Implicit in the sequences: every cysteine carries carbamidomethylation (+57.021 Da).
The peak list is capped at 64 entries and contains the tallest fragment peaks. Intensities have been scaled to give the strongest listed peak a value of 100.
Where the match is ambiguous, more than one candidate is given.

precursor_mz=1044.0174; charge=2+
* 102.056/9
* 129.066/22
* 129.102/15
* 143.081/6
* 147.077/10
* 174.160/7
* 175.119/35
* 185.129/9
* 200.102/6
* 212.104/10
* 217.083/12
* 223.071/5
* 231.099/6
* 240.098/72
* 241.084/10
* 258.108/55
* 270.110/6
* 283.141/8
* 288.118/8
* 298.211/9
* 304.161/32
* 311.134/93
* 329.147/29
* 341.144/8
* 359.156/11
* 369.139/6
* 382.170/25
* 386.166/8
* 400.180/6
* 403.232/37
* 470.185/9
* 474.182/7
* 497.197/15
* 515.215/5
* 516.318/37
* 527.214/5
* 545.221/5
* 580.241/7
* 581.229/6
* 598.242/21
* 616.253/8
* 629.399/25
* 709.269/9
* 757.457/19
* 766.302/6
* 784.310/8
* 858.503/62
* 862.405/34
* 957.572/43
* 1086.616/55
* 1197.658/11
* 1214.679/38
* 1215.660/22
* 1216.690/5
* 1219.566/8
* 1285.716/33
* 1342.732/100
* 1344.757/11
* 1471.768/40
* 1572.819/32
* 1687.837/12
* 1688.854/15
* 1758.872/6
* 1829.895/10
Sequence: EQAADTEGAQEVTQLLVER (0.99)
PTMs: none
Formula: C86H143N25O35
Bond coverage: 17 of 18
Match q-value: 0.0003
Neutral mass: 2086.020 Da
Order not fixed by the main ion series: E1-Q2
Matched peaks: [(1342.732, "y12"), (311.134, "b3-H2O"), (240.098, "b2-H2O"), (858.503, "y7"), (258.108, "b2"), (1086.616, "y9"), (957.572, "y8"), (1471.768, "y13"), (1214.679, "y10"), (403.232, "y3"), (516.318, "y4"), (175.119, "y1"), (1285.716, "y11"), (1572.819, "y14"), (304.161, "y2"), (329.147, "b3"), (382.170, "b4-H2O"), (629.399, "y5"), (129.066, "internal GA"), (598.242, "b6-H2O"), (757.457, "y6"), (497.197, "b5-H2O"), (1688.854, "y15 isotope"), (1687.837, "y15"), (217.083, "internal DT"), (1197.658, "y10-NH3"), (359.156, "internal AADT"), (1829.895, "y17"), (241.084, "b2-NH3"), (102.056, "a1"), (288.118, "internal ADT"), (616.253, "b6"), (386.166, "internal QAAD"), (784.310, "b8-H2O"), (200.102, "internal QA"), (143.081, "internal AA"), (1758.872, "y16"), (400.180, "b4"), (270.110, "internal ADT-H2O"), (231.099, "internal TE"), (515.215, "b5")]

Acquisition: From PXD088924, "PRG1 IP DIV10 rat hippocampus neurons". Material from Rattus norvegicus was analysed. Experimental condition: material: primary hippocampal neurons, immunoprecipitate; time: 10 days in vitro. Digestion protease: trypsin. The measurements were made on Q Exactive HF-X. Fragments with a clear isotope pattern were recalculated as singly charged ions.